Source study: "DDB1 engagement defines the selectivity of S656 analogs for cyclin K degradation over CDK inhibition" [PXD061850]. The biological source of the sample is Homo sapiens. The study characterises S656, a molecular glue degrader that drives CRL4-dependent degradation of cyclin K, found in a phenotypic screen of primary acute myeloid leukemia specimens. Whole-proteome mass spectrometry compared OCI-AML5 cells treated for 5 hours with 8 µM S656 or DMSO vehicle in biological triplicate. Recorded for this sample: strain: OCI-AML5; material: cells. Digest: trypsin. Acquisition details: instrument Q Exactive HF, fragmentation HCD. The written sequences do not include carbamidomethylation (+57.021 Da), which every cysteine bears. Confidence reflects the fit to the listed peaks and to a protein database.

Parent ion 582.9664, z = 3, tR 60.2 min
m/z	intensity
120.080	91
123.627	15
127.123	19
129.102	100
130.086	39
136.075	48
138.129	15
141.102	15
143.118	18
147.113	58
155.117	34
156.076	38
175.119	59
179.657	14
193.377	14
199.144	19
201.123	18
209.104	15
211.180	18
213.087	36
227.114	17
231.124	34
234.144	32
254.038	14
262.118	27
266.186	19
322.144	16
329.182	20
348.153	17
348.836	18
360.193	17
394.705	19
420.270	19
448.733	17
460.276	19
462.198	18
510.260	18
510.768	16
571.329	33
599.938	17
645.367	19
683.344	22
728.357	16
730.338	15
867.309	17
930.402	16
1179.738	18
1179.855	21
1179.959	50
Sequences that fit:
* (+26)-KKHPDSSVNFAEFSK: high
Modifications: an acetaldehyde adduct on the N-terminus; Calculated monoisotopic mass: 1745.8737 Da; Mass error: +2.1 ppm; Bond coverage: 7 of 14; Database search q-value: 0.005; From protein: High mobility group protein B2 (HMGB2, P26583); Position in protein: 29-43; Taxon: Homo sapiens
Assigned peaks:
147.113,y1
234.144,y2
510.260,y4
728.357,y6
155.117,b1
420.270,b3
360.193,b6^2+
129.102,y1-18
130.086,y1-17
266.186,b2-17
394.705,b7-18^2+
127.123,a1
348.153,int FAE
462.198,int NFAE
120.080,immonium F